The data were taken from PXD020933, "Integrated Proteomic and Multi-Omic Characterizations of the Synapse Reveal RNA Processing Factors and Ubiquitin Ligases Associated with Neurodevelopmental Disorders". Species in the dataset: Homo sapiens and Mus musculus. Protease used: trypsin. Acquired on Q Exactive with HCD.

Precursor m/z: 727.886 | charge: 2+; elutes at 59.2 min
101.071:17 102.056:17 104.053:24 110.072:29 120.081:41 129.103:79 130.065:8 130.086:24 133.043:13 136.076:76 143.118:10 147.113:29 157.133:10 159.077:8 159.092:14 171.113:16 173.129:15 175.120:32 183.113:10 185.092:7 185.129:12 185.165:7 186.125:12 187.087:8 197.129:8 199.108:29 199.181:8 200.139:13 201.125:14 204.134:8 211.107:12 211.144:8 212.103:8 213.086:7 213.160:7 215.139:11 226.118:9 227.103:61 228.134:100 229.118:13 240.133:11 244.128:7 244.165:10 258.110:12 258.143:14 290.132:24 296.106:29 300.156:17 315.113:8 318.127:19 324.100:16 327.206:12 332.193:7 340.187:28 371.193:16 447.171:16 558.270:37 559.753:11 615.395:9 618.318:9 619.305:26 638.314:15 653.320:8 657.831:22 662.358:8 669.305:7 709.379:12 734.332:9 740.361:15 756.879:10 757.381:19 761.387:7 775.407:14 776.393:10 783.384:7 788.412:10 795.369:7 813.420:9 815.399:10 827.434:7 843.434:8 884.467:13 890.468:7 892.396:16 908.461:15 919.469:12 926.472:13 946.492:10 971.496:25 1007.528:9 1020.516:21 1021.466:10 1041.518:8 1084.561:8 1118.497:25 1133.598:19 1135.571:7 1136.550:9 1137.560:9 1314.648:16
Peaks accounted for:
mz,ion
147.11,y1
244.17,y2
558.27,y5
884.47,y9
971.50,y10
229.12,b2
300.16,b3
371.19,b4
129.10,y1-H2O
130.09,y1-NH3
211.11,b2-H2O
201.13,a2
133.04,imm C(cam)
Top candidate: LDAALSGVGLPGC[Carbamidomethyl]PK (prob. 90%)
PTMs: carbamidomethylation on C13
Intensity explained: 18%
Neutral mass: 1453.757 Da
Order taken from the database: L1-D2, G7-L10, P11-C13